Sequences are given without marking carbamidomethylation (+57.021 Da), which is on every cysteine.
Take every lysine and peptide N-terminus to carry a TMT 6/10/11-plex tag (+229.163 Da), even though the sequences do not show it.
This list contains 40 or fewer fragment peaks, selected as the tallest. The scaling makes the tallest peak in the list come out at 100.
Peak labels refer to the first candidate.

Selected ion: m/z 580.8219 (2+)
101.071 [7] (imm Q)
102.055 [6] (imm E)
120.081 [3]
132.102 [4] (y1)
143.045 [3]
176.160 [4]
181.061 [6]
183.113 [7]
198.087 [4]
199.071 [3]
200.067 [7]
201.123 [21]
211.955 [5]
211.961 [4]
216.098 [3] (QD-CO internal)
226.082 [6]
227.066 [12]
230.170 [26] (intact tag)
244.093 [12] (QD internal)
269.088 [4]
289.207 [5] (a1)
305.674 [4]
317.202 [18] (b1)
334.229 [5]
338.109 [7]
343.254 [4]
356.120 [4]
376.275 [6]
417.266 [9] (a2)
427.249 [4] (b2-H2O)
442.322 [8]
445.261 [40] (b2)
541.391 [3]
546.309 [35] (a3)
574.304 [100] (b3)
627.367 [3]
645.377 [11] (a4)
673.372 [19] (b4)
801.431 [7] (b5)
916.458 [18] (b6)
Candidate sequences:
1) SQEVQDLL (99%)
Mods: only the fixed ones
Formula: C47[13C]4H86N11[15N]O18
Calculated monoisotopic mass: 1159.6288 Da
Mass error: +0.4 ppm
Matched intensity: 71%
Cleavages seen: 7 of 7
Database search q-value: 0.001
Protein match: Heat shock 70 kDa protein cognate 4 (Hsc70-4, P11147)
Measured neutral mass: 1159.629 Da

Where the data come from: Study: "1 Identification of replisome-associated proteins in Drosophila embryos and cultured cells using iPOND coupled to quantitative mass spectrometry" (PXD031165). Organism of origin: Drosophila melanogaster. Conditions of this sample: material: whole embryos; time: 3-5 h after egg laying (post-MZT); extract: iPOND streptavidin pull-down of EdU-labelled nascent chromatin; multiplexed conditions: EdU pulse and thymidine chase replicates. Proteins were subjected to digestion with trypsin. How were the ions fragmented? By HCD.